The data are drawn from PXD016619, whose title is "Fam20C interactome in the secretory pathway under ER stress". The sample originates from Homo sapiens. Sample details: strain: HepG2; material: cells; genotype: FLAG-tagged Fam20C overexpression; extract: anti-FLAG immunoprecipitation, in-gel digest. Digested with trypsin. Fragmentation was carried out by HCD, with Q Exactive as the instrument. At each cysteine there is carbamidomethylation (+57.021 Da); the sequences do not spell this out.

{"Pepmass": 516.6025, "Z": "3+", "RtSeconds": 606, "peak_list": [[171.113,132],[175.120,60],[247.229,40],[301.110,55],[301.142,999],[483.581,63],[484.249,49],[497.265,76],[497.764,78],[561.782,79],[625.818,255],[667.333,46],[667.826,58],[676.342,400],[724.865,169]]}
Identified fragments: y1 +R at 175.120; y8 2+ at 497.265; y9 2+ +E at 561.782; y10 2+ +Q at 625.818; y11 2+ +T at 676.342; y12 2+ +P at 724.865; y12 3+ at 483.581; y4-H2O at 484.249; y11-H2O 2+ at 667.333; y11-NH3 2+ at 667.826; y8 2+ 13C at 497.764
Suggested sequence: VPTQEPTHREPTR
Reliability: 99%
Elemental formula: C65H106N22O22 | Calculated mass: 1546.7852 Da | Mass error: +0.3 ppm | Intensity explained: 52% | Protein: KN motif and ankyrin repeat domain-containing protein 2 (KANK2, Q63ZY3) | Organism: Homo sapiens | Order not fixed by the main ion series: P6-T12